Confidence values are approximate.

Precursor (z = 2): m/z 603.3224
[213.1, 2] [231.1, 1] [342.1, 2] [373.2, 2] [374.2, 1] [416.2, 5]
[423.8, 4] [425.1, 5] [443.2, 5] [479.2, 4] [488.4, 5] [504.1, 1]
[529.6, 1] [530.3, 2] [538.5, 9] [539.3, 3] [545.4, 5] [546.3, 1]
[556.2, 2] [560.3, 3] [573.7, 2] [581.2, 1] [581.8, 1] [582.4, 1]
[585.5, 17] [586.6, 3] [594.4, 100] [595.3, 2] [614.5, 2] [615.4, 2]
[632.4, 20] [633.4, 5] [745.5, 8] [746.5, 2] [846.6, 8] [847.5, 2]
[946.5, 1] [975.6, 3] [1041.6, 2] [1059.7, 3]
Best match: ETETLSERLK
Certainty: very high, 99%
Mods: none
Elemental formula: C50H88N14O20
Cleavages seen: 7 of 9
Source protein: Peptide chain release factor 1 (prfA, P45872)
Position in protein: 87-96
Annotated peaks: 213.1 b2-H2O, 231.1 b2, 342.1 b3-H2O, 416.2 y3, 423.8 y7(2+), 443.2 b4-H2O, 488.4 y8(2+), 545.4 y4, 594.4 prec-H2O(2+), 614.5 y5-H2O, 632.4 y5, 745.5 y6, 746.5 y6+i, 846.6 y7, 847.5 y7+i, 946.5 b8, 975.6 y8, 1041.6 b9-H2O

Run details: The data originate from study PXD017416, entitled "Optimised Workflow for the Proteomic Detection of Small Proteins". The origin of the sample is Bacillus subtilis subsp. subtilis str. 168. The enzyme used for digestion was trypsin. Ion dissociation was performed by CID. Fragments were measured at unit resolution, so match them within 0.5 m/z.